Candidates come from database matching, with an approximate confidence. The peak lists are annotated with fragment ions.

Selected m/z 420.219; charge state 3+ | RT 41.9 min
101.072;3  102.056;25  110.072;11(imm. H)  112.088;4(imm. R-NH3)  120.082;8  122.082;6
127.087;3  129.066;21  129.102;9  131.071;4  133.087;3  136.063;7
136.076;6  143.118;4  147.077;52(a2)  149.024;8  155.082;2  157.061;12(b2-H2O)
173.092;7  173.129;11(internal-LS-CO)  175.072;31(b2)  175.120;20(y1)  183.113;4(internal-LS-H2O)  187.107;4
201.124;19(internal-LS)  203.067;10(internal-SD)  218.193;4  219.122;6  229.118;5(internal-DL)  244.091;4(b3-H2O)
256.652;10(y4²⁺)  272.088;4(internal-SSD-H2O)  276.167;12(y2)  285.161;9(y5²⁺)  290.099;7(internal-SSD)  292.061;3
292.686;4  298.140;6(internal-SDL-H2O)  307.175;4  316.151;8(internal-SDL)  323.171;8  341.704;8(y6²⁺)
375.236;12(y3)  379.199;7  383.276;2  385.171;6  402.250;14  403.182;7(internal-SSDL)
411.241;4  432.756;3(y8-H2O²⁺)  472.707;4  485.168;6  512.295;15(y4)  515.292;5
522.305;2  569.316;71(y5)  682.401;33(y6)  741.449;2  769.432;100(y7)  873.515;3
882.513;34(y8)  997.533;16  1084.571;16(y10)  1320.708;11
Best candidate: SSSDLSLGHVTR
Match probability: 0.99
Runners-up: none
Molecular formula: C51H87N17O20 | Calculated monoisotopic mass: 1257.6313 Da | Cleavages seen: 9 of 11 | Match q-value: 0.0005 | Protein match: Sedoheptulokinase (SHPK, Q9UHJ6) | Neutral mass: 1257.635 Da

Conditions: Sample from Homo sapiens. Recorded for this sample: extract: MHC class I immunoprecipitated peptides. Protease treatment was omitted before the peptides were measured. Acquisition instrument: orbitrap.